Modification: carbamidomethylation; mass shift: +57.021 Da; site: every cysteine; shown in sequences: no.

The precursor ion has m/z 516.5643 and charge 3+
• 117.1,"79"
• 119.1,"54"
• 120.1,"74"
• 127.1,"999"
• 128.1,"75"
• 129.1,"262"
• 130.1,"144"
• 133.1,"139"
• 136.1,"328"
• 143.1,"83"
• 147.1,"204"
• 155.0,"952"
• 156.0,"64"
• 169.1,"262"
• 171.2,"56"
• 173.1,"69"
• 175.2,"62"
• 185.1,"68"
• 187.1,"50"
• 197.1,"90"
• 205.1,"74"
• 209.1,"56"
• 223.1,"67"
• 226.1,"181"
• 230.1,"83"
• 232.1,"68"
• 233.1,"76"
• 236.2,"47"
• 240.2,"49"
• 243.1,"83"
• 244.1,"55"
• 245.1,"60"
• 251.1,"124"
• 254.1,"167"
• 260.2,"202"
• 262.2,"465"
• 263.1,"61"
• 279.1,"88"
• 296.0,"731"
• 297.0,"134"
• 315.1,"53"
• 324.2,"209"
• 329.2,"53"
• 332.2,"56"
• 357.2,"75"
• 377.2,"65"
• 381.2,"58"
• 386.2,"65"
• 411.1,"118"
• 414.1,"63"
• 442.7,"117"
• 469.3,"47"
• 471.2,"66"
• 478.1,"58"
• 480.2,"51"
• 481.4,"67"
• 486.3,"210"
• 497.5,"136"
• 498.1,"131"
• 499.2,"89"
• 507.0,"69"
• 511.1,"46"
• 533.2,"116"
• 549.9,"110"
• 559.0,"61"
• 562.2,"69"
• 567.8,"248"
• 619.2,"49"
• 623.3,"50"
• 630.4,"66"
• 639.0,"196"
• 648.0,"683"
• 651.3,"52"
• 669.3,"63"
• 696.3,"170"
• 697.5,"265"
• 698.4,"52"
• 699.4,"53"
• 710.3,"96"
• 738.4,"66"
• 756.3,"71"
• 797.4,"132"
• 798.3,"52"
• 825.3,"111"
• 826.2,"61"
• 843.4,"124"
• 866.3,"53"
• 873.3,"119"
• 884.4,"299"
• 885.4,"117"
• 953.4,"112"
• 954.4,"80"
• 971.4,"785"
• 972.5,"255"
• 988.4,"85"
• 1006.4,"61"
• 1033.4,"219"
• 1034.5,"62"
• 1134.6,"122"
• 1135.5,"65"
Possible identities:
  GPVCYSSTYRDDK (99%)
PTMs: only the fixed ones
Molecular formula: C65H98N18O24S
Precursor mass error: -0.7 ppm
Bonds covered: 11 of 12
Identified fragments:
127.1 a2
129.1 y1-H2O
136.1 imm Y
147.1 y1
155.0 b2
226.1 a3
236.2 b3-H2O
245.1 y2-NH3
254.1 b3
262.2 y2
377.2 y3
414.1 b4
442.7 y7^2
486.3 y8^2
533.2 y4
567.8 y9^2
648.0 y10^2
696.3 y5
697.5 y11^2
797.4 y6
798.3 y6+i
884.4 y7
885.4 y7+i
953.4 y8-H2O
954.4 y8-H2O+i
971.4 y8
972.5 y8+i
1134.6 y9
1135.5 y9+i

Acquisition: The sample under study is from Plasmodium berghei anka. Conditions of this sample: strain: ANKA. Fragment tolerance: 0.5 m/z.